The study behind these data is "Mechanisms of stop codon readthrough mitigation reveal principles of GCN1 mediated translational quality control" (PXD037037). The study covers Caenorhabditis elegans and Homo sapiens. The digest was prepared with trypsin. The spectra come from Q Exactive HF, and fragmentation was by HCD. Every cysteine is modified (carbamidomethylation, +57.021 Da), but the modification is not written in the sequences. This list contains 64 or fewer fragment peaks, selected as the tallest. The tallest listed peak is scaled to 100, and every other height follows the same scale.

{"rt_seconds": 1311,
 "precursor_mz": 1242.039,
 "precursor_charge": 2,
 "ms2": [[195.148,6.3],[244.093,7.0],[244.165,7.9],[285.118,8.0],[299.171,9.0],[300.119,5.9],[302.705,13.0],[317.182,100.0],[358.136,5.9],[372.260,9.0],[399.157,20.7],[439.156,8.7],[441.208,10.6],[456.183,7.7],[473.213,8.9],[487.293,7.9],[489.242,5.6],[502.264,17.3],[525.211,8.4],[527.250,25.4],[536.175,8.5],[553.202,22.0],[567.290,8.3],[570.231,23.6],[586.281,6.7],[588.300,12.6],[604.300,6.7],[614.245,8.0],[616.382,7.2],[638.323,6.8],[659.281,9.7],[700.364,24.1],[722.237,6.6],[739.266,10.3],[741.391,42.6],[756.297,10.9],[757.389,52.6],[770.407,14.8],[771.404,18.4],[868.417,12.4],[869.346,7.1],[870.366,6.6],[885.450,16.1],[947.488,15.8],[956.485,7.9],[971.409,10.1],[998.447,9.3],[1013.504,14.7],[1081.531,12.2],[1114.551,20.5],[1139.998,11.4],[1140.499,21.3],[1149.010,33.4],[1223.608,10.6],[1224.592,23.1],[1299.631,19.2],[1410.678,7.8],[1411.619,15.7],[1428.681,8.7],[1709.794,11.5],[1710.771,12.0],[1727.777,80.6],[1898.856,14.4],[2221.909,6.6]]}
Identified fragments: {"y3 +P(ox)GK": 317.182, "y5 +GQ": 502.264, "y7 +PT": 700.364, "y8 +G": 757.389, "y9 +Q": 885.450, "y10 +A": 956.485, "y11 +G": 1013.504, "y12 +T": 1114.551, "y14 +GQ": 1299.631, "y15 +E": 1428.681, "y18 +P(ox)GE": 1727.777, "y20 +GN": 1898.856, "y24 2+": 1149.010, "b3 +GEP(ox)": 300.119, "b8": 756.297, "b9 +P(ox)": 869.346, "y3-H2O": 299.171, "y6-NH3": 586.281, "y9-NH3": 868.417, "y13-H2O": 1224.592, "y15-H2O": 1410.678, "y18-H2O": 1709.794, "y18-NH3": 1710.771, "y21-NH3 2+": 998.447, "y24-H2O 2+": 1139.998, "y24-NH3 2+": 1140.499, "b8-NH3": 739.266, "int(P(ox)GN)": 285.118, "int(P(ox)GNNG)": 456.183, "int(P(ox)GNNGN)": 570.231, "int(P(ox)GEEGQ)": 614.245}
Ranking: {"GEP(ox)GNNGNP(ox)GEEGQTGAQGPTGQP(ox)GK": 0.75}
Neutral mass: 2482.063 Da